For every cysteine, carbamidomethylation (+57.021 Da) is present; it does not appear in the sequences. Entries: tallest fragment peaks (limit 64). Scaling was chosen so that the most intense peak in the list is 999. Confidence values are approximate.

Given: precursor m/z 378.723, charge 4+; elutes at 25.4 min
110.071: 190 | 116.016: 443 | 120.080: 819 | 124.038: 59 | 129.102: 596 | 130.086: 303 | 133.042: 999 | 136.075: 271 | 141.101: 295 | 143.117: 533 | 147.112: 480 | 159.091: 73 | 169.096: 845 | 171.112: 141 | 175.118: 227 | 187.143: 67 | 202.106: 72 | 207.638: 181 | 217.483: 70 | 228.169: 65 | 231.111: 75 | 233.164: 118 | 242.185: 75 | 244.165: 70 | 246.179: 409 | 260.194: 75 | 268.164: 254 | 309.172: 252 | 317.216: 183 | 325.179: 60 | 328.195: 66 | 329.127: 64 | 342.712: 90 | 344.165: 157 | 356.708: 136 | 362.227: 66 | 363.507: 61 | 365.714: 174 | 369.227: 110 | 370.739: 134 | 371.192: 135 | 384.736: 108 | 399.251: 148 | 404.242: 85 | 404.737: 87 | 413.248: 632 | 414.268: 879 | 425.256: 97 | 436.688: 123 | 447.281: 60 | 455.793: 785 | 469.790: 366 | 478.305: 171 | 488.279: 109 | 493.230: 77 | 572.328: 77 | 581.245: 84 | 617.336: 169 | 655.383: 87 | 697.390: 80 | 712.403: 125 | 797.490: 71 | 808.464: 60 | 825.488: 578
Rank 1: KLRQELGICPAVK 99%
PTMs: only the fixed ones; Backbone bonds with an ion: 9 of 12; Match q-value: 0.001; From protein: Multifunctional protein CAD (CAD, P27708); Protein's organism: Homo sapiens; Precursor neutral mass: 1510.863 Da; Residues the ladder does not order: K1-L2, R3-E5
Assigned peaks: y1-H2O (129.102), y1-NH3 (130.086), imm C(cam) (133.042), y1 (147.112), y4²⁺ (207.638), y2-H2O (228.169), b2 (242.185), y2 (246.179), internal-PAV (268.164), y3 (317.216), b5²⁺ (328.195), internal-CPA (329.127), internal-QEL (371.192), b6²⁺ (384.736), b7-H2O²⁺ (404.242), b7-NH3²⁺ (404.737), b7²⁺ (413.248), y4 (414.268), b8²⁺ (469.790), b5 (655.383), a7 (797.490), b7-NH3 (808.464), b7 (825.488)

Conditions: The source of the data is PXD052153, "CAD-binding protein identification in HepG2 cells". The biological source of the sample is Homo sapiens. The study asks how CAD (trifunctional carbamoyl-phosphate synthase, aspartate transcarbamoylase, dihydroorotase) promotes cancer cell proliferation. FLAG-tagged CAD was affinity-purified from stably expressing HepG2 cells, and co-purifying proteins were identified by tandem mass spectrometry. The sample: strain: HepG2; material: cell lysate; genotype: stable expression of FLAG-tagged CAD; treatment: pull-down with bait FLAG-CAD; extract: anti-FLAG M2 affinity purification, on-bead tryptic digest. The protease here was trypsin. Instrument: Q Exactive, HCD.